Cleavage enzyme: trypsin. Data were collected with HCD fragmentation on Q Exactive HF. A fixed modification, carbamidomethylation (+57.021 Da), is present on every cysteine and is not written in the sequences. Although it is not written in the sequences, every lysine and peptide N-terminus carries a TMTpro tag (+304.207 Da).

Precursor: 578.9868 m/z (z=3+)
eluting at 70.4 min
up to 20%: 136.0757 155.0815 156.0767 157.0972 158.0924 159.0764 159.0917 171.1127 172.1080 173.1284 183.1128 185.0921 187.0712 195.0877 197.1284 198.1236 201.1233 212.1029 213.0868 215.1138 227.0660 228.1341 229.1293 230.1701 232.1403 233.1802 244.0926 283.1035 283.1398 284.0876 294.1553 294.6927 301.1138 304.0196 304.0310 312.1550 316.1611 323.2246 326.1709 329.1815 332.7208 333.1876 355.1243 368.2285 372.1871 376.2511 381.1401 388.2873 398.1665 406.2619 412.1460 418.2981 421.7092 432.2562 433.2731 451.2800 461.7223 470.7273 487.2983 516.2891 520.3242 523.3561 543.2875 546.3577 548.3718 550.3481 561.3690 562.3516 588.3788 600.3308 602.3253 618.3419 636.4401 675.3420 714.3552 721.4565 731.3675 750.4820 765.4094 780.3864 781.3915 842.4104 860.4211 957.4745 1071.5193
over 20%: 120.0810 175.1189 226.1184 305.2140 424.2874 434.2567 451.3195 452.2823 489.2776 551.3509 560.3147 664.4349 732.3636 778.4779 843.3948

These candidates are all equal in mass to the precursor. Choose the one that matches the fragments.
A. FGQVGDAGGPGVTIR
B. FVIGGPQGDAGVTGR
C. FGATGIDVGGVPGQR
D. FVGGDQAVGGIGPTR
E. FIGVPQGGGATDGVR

FVIGGPQGDAGVTGR, choice B. b and y ions matched in the spectrum: 2 for A, 16 for B, 3 for C, 4 for D and 5 for E.

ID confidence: 99%
Peak annotations:
y1	175.1189
y2	232.1403
y3	333.1876
y4	432.2562
y5	489.2776
y6	560.3147
y7	675.3420
y8	732.3636
y9	860.4211
y10	957.4745
y12	1071.5193
b1	452.2823
b2	551.3509
b3	664.4349
b4	721.4565
b5	778.4779
y1-NH3	158.0924
y2-NH3	215.1138
y3-NH3	316.1611
y6-NH3	543.2875
y8-H2O	714.3552
y9-H2O	842.4104
y9-NH3	843.3948
y9-H2O 2+	421.7092
y10-NH3 2+	470.7273
a1	424.2874
a2	523.3561
a3	636.4401
a5	750.4820
internal-GP	155.0815
internal-GV	157.0972
internal-TG	159.0764
internal-IG	171.1127
internal-VT-CO	173.1284
internal-VT-H2O	183.1128
internal-DA	187.0712
internal-PQ-CO	198.1236
internal-VT	201.1233
internal-GGP	212.1029
internal-PQ	226.1184
internal-IGG	228.1341
internal-GDA	244.0926
internal-GPQ	283.1398
internal-QGD	301.1138
internal-AGVT	329.1815
internal-PQGD	398.1665
imm. F	120.0810
tag ion	305.2140